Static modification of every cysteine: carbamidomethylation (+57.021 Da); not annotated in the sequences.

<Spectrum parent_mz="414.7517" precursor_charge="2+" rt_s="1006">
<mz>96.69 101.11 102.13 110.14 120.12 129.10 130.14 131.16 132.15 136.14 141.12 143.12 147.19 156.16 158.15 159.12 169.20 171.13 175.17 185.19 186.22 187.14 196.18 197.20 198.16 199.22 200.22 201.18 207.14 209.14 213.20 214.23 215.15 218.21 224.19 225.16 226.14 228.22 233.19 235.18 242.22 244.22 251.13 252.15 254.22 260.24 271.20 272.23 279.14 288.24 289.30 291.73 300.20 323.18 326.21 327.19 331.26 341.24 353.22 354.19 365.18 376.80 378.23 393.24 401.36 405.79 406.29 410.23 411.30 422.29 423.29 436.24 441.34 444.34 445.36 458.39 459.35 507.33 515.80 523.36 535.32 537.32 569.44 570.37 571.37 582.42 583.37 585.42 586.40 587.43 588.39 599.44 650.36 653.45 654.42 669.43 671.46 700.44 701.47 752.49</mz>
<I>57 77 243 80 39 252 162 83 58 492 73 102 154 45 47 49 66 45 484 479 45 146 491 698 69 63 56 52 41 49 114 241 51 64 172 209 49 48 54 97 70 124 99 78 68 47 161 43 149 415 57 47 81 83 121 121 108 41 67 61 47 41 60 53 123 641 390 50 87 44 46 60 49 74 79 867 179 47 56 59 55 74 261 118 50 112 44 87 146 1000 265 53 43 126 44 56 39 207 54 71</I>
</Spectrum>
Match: QLEGIIR (confidence 99%)
Monoisotopic mass: 827.4865 Da | Mass error: +2.8 ppm | Share of listed intensity explained: 40% | Organism: Nitrosopumilus maritimus | Observed mass: 827.489 Da | Residues the ladder does not order: none
Assigned peaks:
  101.11 a1
  158.15 y1-NH3
  175.17 y1
  214.23 a2
  224.19 b2-H2O
  225.16 b2-NH3
  242.22 b2
  271.20 y2-NH3
  288.24 y2
  353.22 b3-H2O
  401.36 y3
  405.79 parent-H2O(2+)
  410.23 b4-H2O
  411.30 b4-NH3
  441.34 y4-NH3
  458.39 y4
  459.35 y4 M+1
  523.36 b5-H2O
  587.43 y5
  588.39 y5 M+1
  700.44 y6
  701.47 y6 M+1

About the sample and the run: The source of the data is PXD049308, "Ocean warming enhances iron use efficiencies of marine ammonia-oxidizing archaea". Taxon: Nitrosopumilus maritimus SCM1. Sample details: strain: SCM1; material: whole cells; medium: trace metal clean medium with 1 mM ammonia. The protease here was trypsin. The experiment used Orbitrap Fusion as its mass spectrometer. Fragment m/z values are accurate only to about 0.5.